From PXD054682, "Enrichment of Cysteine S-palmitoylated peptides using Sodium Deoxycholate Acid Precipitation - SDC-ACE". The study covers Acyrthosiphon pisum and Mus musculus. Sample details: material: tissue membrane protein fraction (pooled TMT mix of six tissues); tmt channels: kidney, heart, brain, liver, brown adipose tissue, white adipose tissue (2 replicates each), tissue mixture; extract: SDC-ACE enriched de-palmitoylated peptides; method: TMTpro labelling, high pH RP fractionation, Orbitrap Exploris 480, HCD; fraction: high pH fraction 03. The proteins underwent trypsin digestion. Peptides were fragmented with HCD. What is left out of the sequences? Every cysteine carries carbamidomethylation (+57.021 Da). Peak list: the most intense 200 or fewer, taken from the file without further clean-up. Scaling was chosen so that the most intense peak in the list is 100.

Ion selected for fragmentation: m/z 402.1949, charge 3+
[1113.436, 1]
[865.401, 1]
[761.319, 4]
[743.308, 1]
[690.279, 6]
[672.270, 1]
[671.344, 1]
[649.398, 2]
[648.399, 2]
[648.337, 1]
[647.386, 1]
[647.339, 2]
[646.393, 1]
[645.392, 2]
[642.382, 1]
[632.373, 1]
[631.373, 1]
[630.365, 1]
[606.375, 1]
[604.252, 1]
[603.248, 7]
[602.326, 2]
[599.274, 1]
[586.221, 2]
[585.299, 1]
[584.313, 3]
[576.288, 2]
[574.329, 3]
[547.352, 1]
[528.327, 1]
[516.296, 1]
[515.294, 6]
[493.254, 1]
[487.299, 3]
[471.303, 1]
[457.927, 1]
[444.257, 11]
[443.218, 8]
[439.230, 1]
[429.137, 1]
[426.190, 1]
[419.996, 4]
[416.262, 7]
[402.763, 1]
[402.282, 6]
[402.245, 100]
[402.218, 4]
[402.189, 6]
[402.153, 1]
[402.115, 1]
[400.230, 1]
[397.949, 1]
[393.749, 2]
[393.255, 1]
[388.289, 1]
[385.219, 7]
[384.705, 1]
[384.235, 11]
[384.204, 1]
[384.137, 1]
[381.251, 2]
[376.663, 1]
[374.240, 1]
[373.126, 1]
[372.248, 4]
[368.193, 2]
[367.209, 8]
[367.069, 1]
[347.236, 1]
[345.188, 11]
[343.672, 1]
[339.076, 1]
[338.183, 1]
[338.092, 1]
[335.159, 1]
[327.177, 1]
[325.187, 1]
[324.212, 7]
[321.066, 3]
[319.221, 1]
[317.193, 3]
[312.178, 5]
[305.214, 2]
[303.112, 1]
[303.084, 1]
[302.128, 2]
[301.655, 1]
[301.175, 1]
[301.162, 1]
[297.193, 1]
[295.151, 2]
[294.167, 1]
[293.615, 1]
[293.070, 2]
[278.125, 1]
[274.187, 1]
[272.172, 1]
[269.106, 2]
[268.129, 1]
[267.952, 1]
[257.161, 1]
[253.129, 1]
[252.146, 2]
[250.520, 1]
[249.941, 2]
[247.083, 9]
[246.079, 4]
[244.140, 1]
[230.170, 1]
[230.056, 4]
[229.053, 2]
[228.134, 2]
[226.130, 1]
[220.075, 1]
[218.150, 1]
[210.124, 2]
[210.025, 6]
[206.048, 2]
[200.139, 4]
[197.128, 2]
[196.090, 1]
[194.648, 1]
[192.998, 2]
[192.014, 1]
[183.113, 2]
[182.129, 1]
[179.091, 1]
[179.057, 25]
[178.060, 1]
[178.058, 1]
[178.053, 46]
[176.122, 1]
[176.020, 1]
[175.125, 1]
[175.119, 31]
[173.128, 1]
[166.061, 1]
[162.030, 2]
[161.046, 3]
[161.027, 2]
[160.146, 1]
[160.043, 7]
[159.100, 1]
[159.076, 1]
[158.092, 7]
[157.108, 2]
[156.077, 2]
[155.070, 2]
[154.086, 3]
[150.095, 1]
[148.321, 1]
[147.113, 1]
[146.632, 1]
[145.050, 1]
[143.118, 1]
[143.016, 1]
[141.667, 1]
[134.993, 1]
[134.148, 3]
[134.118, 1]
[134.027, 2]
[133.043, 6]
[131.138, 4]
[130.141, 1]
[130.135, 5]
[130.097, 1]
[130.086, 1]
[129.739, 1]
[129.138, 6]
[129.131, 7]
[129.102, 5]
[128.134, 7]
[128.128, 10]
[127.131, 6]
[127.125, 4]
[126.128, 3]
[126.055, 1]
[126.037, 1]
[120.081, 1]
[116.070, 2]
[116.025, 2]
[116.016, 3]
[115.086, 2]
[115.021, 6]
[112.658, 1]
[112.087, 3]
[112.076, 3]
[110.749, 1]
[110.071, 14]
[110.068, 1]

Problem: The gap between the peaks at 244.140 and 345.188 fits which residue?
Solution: Between the peaks lies a gap of 101.048, matching threonine (T), for which the residue mass is 101.048.

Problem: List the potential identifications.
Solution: RSTVASCMHR, 99%

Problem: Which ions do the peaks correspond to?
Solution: 110.071 is imm. H, 112.087 is imm. R-NH3, 133.043 is imm. C(cam), 157.108 is y1-H2O, 158.092 is y1-NH3, 175.119 is y1, 176.122 is y1 iso1, 226.130 is b2-H2O, 244.140 is b2, 293.615 is y4-NH3++, 294.167 is y2-H2O, 295.151 is y2-NH3, 302.128 is y4++, 312.178 is y2, 317.193 is a3, 327.177 is b3-H2O, 345.188 is b3, 416.262 is a4, 426.190 is y3-NH3, 429.137 is internal CMH, 443.218 is y3, 444.257 is b4, 487.299 is a5, 515.294 is b5, 516.296 is b5 iso1, 574.329 is a6, 584.313 is b6-H2O, 585.299 is b6-NH3, 586.221 is y4-NH3, 602.326 is b6, 603.248 is y4, 604.252 is y4 iso1, 672.270 is y5-H2O, 690.279 is y5, 743.308 is y6-H2O, 761.319 is y6

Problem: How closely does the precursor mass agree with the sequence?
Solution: The expected m/z is 402.1940, making the error +2.3 ppm.

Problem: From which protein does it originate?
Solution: Calcium/calmodulin-dependent protein kinase type II subunit alpha (Camk2a, P11798, Mus musculus), residues 274 to 283.